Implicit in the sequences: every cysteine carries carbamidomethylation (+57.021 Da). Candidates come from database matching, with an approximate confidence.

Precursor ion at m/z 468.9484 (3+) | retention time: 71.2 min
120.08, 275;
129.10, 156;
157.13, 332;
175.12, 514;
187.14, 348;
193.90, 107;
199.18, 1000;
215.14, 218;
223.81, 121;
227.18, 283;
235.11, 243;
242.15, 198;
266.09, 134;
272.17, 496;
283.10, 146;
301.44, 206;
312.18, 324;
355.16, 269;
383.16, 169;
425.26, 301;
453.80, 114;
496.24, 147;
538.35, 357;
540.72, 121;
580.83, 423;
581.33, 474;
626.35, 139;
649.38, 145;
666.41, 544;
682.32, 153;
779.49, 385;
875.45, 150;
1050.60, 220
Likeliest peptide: LLQGDVLQLLHR
How sure: 0.99
Modified residues: none
Chemical formula: C63H109N19O17
Backbone bonds with an ion: 8 of 11
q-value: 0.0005
Protein: Condensin complex subunit 3 isoform X1 (ncapg, A0AC58IZN7)
Residues: 279-290
Protein's organism: Danio rerio
Order taken from the database: G4-V6
Ions assigned: 175.12 is y1, 199.18 is a2, 227.18 is b2, 242.15 is LQ internal, 312.18 is y2, 425.26 is y3, 538.35 is y4, 580.83 is y10-H2O(2+), 581.33 is y10-NH3(2+), 626.35 is b6, 649.38 is y5-NH3, 666.41 is y5, 779.49 is y6, 1050.60 is y9

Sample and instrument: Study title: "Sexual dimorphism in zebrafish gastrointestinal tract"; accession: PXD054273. Sample organism: Danio rerio. Proteins were proteolysed with trypsin. Precursors were fragmented using HCD; instrument: Q Exactive HF.